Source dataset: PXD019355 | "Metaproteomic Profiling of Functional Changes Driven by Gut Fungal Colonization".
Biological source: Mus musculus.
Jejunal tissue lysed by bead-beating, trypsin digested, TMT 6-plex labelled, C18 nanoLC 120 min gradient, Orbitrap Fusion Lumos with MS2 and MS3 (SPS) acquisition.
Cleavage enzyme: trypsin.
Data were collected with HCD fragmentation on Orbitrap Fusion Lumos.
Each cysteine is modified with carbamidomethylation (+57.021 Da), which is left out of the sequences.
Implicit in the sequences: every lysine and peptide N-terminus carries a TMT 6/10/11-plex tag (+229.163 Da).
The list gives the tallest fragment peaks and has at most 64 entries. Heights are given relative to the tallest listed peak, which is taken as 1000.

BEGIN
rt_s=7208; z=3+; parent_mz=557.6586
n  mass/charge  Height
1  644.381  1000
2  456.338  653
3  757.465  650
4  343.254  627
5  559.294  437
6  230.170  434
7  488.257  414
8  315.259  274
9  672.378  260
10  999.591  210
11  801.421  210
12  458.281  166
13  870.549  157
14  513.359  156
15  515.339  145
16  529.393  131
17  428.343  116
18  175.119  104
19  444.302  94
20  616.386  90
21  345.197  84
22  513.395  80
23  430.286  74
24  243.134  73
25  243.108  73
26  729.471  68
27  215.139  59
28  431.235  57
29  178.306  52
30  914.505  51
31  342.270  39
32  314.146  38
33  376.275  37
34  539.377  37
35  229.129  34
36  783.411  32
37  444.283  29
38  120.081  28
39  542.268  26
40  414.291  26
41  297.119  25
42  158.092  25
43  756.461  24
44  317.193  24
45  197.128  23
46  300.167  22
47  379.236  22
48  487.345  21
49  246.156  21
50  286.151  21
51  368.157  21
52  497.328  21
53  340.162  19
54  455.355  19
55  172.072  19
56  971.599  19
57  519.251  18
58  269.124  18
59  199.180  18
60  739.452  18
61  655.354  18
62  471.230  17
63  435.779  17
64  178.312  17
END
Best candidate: LTAEILELAGNAAR [firm, 99%]
Modifications: only the fixed ones | Molecular formula: C70[13C]4H128N19[15N]O23 | Error: -1.6 ppm | Matched intensity: 75% | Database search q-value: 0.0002 | Observed mass: 1669.954 Da | Cleavage: one end was not made by the enzyme | Order not shown by the fragments: none
Fragment assignments: 644.381 b4; 757.465 b5; 343.254 b1; 559.294 y6; 230.170 intact tag; 488.257 y5; 315.259 a1; 672.378 y7; 999.591 b7; 801.421 y8; 870.549 b6; 515.339 b3; 175.119 y1; 444.302 b2; 616.386 a4; 243.134 internal EI; 243.108 internal AGN; 729.471 a5; 215.139 internal EI-CO; 431.235 y4; 914.505 y9; 314.146 internal AGNA; 229.129 y2-NH3; 783.411 y8-H2O; 542.268 y6-NH3; 158.092 y1-NH3; 317.193 y3; 300.167 y3-NH3; 487.345 a3; 246.156 y2; 497.328 b3-H2O; 172.072 internal GN; 971.599 a7; 739.452 b5-H2O; 655.354 y7-NH3; 471.230 y5-NH3